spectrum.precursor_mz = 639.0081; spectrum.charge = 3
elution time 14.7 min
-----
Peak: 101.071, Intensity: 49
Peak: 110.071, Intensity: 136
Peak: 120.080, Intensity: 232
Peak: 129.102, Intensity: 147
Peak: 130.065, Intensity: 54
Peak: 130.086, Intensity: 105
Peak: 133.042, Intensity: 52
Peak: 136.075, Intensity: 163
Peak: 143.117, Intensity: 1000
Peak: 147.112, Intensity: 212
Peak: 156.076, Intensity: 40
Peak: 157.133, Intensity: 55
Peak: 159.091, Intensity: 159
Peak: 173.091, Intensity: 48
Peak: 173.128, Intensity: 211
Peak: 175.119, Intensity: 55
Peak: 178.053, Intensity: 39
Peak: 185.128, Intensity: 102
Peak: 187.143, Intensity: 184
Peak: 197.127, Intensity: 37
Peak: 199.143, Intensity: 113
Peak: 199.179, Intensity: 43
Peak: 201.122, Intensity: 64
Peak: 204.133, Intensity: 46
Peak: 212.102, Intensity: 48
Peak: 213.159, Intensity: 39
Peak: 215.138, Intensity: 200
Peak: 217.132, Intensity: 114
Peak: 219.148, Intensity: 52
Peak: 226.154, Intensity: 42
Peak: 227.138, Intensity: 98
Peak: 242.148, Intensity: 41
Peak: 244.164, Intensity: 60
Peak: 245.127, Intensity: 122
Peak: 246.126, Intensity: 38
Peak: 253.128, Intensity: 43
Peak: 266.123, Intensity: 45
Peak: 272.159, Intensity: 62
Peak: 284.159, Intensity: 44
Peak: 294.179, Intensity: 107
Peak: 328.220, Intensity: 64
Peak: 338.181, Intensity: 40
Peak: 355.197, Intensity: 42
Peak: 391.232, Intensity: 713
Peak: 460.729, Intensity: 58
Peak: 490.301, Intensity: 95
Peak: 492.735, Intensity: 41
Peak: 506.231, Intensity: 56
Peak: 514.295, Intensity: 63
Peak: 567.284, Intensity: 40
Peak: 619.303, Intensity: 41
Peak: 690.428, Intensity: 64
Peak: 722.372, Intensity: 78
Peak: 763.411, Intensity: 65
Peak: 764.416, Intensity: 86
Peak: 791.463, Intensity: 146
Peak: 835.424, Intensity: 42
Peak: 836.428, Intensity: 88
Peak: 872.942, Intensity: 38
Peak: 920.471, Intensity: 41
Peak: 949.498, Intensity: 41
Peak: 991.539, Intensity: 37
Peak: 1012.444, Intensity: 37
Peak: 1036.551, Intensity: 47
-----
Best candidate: (+57.02)-LTTVHQNC(+57.02)ITSIVPFK, 75%
Measured neutral mass: 1914.002 Da
Peak identities:
-----
Peak: 101.071, Intensity: 49 "Q immonium"
Peak: 110.071, Intensity: 136 "H immonium"
Peak: 120.080, Intensity: 232 "F immonium"
Peak: 129.102, Intensity: 147 "y(1)-H2O"
Peak: 130.065, Intensity: 54 "?"
Peak: 130.086, Intensity: 105 "y(1)-NH3"
Peak: 133.042, Intensity: 52 "C(cam) immonium"
Peak: 136.075, Intensity: 163 "?"
Peak: 143.117, Intensity: 1000 "a(1)"
Peak: 147.112, Intensity: 212 "y(1)"
Peak: 156.076, Intensity: 40 "?"
Peak: 157.133, Intensity: 55 "?"
Peak: 159.091, Intensity: 159 "?"
Peak: 173.091, Intensity: 48 "?"
Peak: 173.128, Intensity: 211 "internal TV-CO"
Peak: 175.119, Intensity: 55 "?"
Peak: 178.053, Intensity: 39 "?"
Peak: 185.128, Intensity: 102 "?"
Peak: 187.143, Intensity: 184 "internal IT-CO"
Peak: 197.127, Intensity: 37 "internal VP"
Peak: 199.143, Intensity: 113 "?"
Peak: 199.179, Intensity: 43 "?"
Peak: 201.122, Intensity: 64 "internal TV"
Peak: 204.133, Intensity: 46 "?"
Peak: 212.102, Intensity: 48 "?"
Peak: 213.159, Intensity: 39 "internal IV"
Peak: 215.138, Intensity: 200 "internal IT"
Peak: 217.132, Intensity: 114 "internal PF-CO"
Peak: 219.148, Intensity: 52 "?"
Peak: 226.154, Intensity: 42 "?"
Peak: 227.138, Intensity: 98 "?"
Peak: 242.148, Intensity: 41 "?"
Peak: 244.164, Intensity: 60 "a(2)"
Peak: 245.127, Intensity: 122 "internal PF"
Peak: 246.126, Intensity: 38 "?"
Peak: 253.128, Intensity: 43 "?"
Peak: 266.123, Intensity: 45 "internal HQ"
Peak: 272.159, Intensity: 62 "b(2)"
Peak: 284.159, Intensity: 44 "?"
Peak: 294.179, Intensity: 107 "y(2)"
Peak: 328.220, Intensity: 64 "?"
Peak: 338.181, Intensity: 40 "internal TVH"
Peak: 355.197, Intensity: 42 "b(3)-H2O"
Peak: 391.232, Intensity: 713 "y(3)"
Peak: 460.729, Intensity: 58 "?"
Peak: 490.301, Intensity: 95 "y(4)"
Peak: 492.735, Intensity: 41 "?"
Peak: 506.231, Intensity: 56 "b(8) 2+"
Peak: 514.295, Intensity: 63 "?"
Peak: 567.284, Intensity: 40 "?"
Peak: 619.303, Intensity: 41 "?"
Peak: 690.428, Intensity: 64 "?"
Peak: 722.372, Intensity: 78 "y(12) 2+"
Peak: 763.411, Intensity: 65 "?"
Peak: 764.416, Intensity: 86 "?"
Peak: 791.463, Intensity: 146 "y(7)"
Peak: 835.424, Intensity: 42 "?"
Peak: 836.428, Intensity: 88 "?"
Peak: 872.942, Intensity: 38 "y(15) 2+"
Peak: 920.471, Intensity: 41 "?"
Peak: 949.498, Intensity: 41 "?"
Peak: 991.539, Intensity: 37 "?"
Peak: 1012.444, Intensity: 37 "?"
Peak: 1036.551, Intensity: 47 "?"
-----

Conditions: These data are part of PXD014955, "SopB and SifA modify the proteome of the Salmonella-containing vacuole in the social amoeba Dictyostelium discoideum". The study's record names Dictyostelium discoideum and Salmonella enterica subsp. enterica serovar Typhimurium str. 14028S. Conditions of this sample: fraction: gel slice 6. Proteins were proteolysed with trypsin. These are HCD spectra acquired on Q Exactive.